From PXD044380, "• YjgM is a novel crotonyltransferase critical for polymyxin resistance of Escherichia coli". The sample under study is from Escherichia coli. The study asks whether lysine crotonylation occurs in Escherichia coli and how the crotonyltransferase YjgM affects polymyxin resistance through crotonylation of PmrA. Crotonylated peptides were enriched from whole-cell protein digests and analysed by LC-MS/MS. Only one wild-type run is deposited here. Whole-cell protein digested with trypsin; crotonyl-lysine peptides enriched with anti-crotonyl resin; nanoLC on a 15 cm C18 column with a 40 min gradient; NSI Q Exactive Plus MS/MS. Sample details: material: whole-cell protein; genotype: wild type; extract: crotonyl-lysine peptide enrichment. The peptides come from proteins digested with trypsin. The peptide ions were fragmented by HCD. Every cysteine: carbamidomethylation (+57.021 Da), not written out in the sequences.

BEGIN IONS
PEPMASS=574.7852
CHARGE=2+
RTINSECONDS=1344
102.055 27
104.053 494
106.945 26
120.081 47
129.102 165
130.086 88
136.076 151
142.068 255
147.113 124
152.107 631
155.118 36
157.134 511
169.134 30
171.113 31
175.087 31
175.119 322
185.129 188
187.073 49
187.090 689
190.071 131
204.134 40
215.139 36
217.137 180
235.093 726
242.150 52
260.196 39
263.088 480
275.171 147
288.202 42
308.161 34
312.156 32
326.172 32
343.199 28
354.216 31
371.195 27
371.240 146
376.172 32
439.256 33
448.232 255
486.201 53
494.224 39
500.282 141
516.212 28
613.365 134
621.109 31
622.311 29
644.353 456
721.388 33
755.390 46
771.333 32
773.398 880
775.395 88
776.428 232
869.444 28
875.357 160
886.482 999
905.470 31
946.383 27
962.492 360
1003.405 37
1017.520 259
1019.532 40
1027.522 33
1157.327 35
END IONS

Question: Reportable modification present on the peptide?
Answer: Yes. What should be reported: crotonylation on K5.

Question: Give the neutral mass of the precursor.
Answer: 1147.556 Da, the result of (m/z minus 1.00728) times 2.

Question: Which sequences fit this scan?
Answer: MMIEK[+68.0262]CIR
Estimated confidence: 0.99

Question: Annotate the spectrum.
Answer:
886.482,y6
773.398,y5
235.093,a2
104.053,immonium M
263.088,b2
644.353,y4
175.119,y1
1017.520,y7
448.232,y3
486.201,internal-EK[+68.0262]C
755.390,y5-H2O
288.202,y2
308.161,internal-EK[+68.0262]-H2O
439.256,internal-IEK[+68.0262]
376.172,b3
326.172,internal-EK[+68.0262]
102.055,immonium E

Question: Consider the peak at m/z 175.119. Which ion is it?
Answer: The identity of the m/z 175.119 peak is y1: the last residue (R), charge 1+.